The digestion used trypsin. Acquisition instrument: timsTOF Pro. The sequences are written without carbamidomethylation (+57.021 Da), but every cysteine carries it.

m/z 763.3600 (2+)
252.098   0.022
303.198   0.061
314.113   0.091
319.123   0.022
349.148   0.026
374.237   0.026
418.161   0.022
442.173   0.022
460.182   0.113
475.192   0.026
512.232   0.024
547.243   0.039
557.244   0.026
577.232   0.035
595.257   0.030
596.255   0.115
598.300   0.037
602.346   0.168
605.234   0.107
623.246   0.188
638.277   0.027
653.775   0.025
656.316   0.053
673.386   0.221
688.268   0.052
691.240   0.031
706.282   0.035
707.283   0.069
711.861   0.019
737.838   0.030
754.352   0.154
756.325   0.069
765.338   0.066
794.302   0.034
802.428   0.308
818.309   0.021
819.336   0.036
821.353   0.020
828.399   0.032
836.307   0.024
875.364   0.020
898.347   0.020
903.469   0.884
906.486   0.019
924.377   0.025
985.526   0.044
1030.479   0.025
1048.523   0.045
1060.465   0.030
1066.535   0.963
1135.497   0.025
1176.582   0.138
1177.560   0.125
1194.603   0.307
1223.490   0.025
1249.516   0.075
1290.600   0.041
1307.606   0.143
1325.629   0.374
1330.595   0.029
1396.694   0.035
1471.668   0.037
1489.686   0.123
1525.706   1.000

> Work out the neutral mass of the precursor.
1524.705 Da, obtained as 2 × (m/z − 1.00728).

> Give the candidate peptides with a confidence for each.
  EAMQYTEADLAGVK (confident, 99%)

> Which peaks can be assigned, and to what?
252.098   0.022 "?"
303.198   0.061 "y3"
314.113   0.091 "b3-H2O"
319.123   0.022 "?"
349.148   0.026 "?"
374.237   0.026 "y4"
418.161   0.022 "?"
442.173   0.022 "b4-H2O"
460.182   0.113 "b4"
475.192   0.026 "?"
512.232   0.024 "?"
547.243   0.039 "?"
557.244   0.026 "?"
577.232   0.035 "?"
595.257   0.030 "?"
596.255   0.115 "?"
598.300   0.037 "?"
602.346   0.168 "y6"
605.234   0.107 "b5-H2O"
623.246   0.188 "b5"
638.277   0.027 "?"
653.775   0.025 "?"
656.316   0.053 "?"
673.386   0.221 "y7"
688.268   0.052 "?"
691.240   0.031 "?"
706.282   0.035 "b6-H2O"
707.283   0.069 "?"
711.861   0.019 "?"
737.838   0.030 "?"
754.352   0.154 "precursor-H2O^2"
756.325   0.069 "?"
765.338   0.066 "?"
794.302   0.034 "?"
802.428   0.308 "y8"
818.309   0.021 "?"
819.336   0.036 "?"
821.353   0.020 "?"
828.399   0.032 "?"
836.307   0.024 "b7-NH3"
875.364   0.020 "?"
898.347   0.020 "?"
903.469   0.884 "y9"
906.486   0.019 "?"
924.377   0.025 "b8"
985.526   0.044 "?"
1030.479   0.025 "?"
1048.523   0.045 "y10-H2O"
1060.465   0.030 "?"
1066.535   0.963 "y10"
1135.497   0.025 "?"
1176.582   0.138 "y11-H2O"
1177.560   0.125 "y11-NH3"
1194.603   0.307 "y11"
1223.490   0.025 "?"
1249.516   0.075 "?"
1290.600   0.041 "?"
1307.606   0.143 "y12-H2O"
1325.629   0.374 "y12"
1330.595   0.029 "?"
1396.694   0.035 "y13"
1471.668   0.037 "?"
1489.686   0.123 "?"
1525.706   1.000 "precursor"